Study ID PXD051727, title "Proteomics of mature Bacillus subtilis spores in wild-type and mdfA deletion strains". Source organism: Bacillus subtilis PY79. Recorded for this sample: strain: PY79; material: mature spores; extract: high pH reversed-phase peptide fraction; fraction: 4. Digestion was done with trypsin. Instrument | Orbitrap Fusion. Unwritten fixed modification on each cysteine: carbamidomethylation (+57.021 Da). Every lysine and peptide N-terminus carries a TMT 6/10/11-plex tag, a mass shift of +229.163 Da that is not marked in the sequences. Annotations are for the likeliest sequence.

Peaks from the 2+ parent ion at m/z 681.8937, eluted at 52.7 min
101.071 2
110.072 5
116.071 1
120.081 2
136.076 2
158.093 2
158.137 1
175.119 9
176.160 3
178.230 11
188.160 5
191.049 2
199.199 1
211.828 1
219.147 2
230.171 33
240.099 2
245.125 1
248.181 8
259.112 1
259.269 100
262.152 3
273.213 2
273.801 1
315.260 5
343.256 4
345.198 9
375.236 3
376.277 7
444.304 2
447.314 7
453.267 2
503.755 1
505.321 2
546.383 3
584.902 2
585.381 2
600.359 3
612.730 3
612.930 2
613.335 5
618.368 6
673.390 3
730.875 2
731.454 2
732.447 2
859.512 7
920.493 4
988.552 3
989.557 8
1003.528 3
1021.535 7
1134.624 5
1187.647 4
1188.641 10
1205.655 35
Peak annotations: 175.119: y_1 +R | 262.152: y_2 +S | 375.236: y_3 +I | 343.256: b_1 +L | 444.304: b_2 +T | 618.368: b_4 +SS | 731.454: b_5 +L | 859.512: b_6 +Q | 988.552: b_7 +E | 158.093: y_1-NH3 | 245.125: y_2-NH3 | 600.359: b_4-H2O | 315.260: a_1 | 101.071: imm Q | 230.171: cleaved tag
Best match: LTSSLQEISR, probability 90%
Mods: only the fixed ones | Error: +0.8 ppm | Matched intensity: 23% | Source protein: Uncharacterized methyltransferase YodH (yodH, O34954) | Measured neutral mass: 1361.773 Da | Order not shown by the fragments: none